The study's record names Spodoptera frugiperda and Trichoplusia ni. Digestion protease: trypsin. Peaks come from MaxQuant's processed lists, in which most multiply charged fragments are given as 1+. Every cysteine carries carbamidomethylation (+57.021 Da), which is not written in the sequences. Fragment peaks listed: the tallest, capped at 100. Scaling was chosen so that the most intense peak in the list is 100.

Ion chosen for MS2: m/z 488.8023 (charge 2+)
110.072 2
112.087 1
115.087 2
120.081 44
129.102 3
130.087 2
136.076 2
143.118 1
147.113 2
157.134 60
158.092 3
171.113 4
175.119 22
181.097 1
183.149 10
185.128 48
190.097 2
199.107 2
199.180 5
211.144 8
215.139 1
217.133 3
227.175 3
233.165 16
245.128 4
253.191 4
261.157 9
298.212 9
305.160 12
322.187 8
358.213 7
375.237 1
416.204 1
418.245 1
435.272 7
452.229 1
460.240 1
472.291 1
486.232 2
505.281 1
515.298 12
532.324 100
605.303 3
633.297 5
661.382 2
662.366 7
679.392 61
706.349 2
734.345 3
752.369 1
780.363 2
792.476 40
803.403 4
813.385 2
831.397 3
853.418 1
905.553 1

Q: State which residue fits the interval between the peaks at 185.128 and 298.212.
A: The two peaks differ by 113.084; this matches leucine or isoleucine (L/I), residue mass 113.084.

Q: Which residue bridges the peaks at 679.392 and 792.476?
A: A gap of 113.084 fits leucine or isoleucine (L/I), residue mass 113.084.

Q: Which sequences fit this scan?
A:
* ALIFPIFR, confident

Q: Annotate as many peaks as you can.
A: [(175.119, "y1"), (322.187, "y2"), (435.272, "y3"), (532.324, "y4"), (679.392, "y5"), (792.476, "y6"), (905.553, "y7"), (185.128, "b2"), (298.212, "b3"), (158.092, "y1-NH3"), (305.160, "y2-NH3"), (418.245, "y3-NH3"), (515.298, "y4-NH3"), (662.366, "y5-NH3"), (157.134, "a2"), (183.149, "internal PI-CO"), (199.180, "internal LI-CO"), (211.144, "internal PI"), (217.133, "internal FP-CO"), (227.175, "internal LI"), (245.128, "internal FP"), (358.213, "internal IFP"), (505.281, "internal FPIF"), (112.087, "Imm-R-NH3"), (120.081, "Imm-F")]

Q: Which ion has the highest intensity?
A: The signal at m/z 532.324 is annotated y4: the last 4 residues (PIFR), charge 1+.

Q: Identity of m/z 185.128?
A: m/z 185.128 corresponds to b2, i.e. the first 2 residues (AL), charge 1+.

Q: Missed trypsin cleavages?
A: Missed cleavages: none.

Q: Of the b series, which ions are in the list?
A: b2 and b3.